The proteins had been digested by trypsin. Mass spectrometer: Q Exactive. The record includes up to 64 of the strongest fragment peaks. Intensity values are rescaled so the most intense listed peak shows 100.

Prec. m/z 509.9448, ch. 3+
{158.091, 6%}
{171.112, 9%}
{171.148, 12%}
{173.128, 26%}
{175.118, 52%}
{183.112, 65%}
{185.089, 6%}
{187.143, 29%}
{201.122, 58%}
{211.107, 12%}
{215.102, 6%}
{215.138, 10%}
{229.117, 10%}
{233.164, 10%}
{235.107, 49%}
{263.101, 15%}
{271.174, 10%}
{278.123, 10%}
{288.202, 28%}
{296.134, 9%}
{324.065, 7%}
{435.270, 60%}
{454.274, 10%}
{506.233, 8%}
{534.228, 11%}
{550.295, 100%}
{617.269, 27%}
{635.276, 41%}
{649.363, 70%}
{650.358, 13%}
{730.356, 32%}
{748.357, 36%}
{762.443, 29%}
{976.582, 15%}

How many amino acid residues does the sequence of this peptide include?
The peptide is 13 residues long.

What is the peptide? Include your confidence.
EVEGHTLLVDFLR (prob. 99%)

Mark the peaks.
[(175.12, "y1"), (288.20, "y2"), (435.27, "y3"), (550.30, "y4"), (649.36, "y5"), (762.44, "y6"), (976.58, "y8"), (650.36, "y11^2+"), (229.12, "b2"), (158.09, "y1-17"), (271.17, "y2-17"), (211.11, "b2-18"), (534.23, "b5-18"), (635.28, "b6-18"), (748.36, "b7-18"), (201.12, "a2"), (187.14, "internal-TL-28"), (215.10, "internal-VD"), (215.14, "internal-TL"), (235.11, "internal-DF-28"), (263.10, "internal-DF"), (278.12, "internal-GHT-18"), (296.13, "internal-GHT")]

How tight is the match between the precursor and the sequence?
The theoretical value, m/z 509.9437, yields a relative error of +2.1 ppm.

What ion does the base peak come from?
You are looking at y4 at m/z 550.295, which corresponds to the last 4 residues (DFLR), charge 1+.